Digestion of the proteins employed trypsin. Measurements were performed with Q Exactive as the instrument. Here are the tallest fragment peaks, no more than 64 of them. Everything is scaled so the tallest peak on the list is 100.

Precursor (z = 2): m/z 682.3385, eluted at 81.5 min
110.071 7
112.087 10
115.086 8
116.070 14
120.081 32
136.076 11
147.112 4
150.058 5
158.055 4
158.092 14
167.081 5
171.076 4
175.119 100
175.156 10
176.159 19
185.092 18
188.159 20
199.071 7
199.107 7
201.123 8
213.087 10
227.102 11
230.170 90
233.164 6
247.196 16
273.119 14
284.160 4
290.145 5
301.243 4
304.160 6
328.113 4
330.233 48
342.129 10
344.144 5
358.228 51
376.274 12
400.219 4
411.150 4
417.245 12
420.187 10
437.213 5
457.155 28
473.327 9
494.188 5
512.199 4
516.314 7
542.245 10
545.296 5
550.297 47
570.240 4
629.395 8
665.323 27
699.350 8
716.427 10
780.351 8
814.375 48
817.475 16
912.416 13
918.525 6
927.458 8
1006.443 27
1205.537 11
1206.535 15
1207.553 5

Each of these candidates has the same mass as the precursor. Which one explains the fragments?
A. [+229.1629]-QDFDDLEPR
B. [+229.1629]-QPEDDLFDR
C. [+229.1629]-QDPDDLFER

Option B. b and y ions that find a matching peak: 3 for A, 11 for B and 4 for C.

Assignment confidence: 99%
Assigned peaks: 175.12 is y1; 290.15 is y2; 437.21 is y3; 550.30 is y4; 665.32 is y5; 780.35 is y6; 1006.44 is y8; 358.23 is b1; 699.35 is b4; 814.38 is b5; 927.46 is b6; 158.09 is y1-17; 273.12 is y2-17; 420.19 is y3-17; 330.23 is a1; 199.11 is int. PE-28; 227.10 is int. PE; 342.13 is int. PED; 344.14 is int. DDL; 457.16 is int. PEDD; 570.24 is int. PEDDL; 112.09 is immonium R-17; 120.08 is immonium F; 230.17 is tag ion